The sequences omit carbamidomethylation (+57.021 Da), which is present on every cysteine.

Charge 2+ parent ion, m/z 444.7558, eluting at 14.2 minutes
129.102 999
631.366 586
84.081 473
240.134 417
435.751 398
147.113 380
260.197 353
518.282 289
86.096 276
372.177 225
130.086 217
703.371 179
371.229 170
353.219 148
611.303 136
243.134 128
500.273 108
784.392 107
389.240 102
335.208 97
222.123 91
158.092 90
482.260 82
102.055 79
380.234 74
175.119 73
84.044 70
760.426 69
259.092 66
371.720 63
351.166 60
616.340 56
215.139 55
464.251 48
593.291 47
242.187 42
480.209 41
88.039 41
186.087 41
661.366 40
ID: EKLEEIK
Reliability: uncertain
Next best: EKIEEIK - uncertain
I/L variants: identical fragment masses.
Neutral mass: 887.497 Da
Annotation for the first candidate: 84.044 = immonium E-H2O | 84.081 = immonium K-NH3 | 86.096 = immonium L/I | 102.055 = a1 | 129.102 = y1-H2O | 130.086 = y1-NH3 | 147.113 = y1 | 215.139 = internal-LE-CO | 240.134 = b2-H2O | 242.187 = y2-H2O | 243.134 = internal-LE | 259.092 = internal-EE | 260.197 = y2 | 353.219 = b3-H2O | 371.229 = b3 | 371.720 = y6-NH3^2+ | 372.177 = internal-LEE | 380.234 = y6^2+ | 389.240 = y3 | 435.751 = prec-H2O^2+ | 482.260 = b4-H2O | 500.273 = b4 | 518.282 = y4 | 611.303 = b5-H2O | 631.366 = y5

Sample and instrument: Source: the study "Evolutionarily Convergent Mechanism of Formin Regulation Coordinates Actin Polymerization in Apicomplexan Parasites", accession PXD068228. This one is from Toxoplasma gondii ME49. Proteolysis was carried out with trypsin. Instrument used: Orbitrap Eclipse.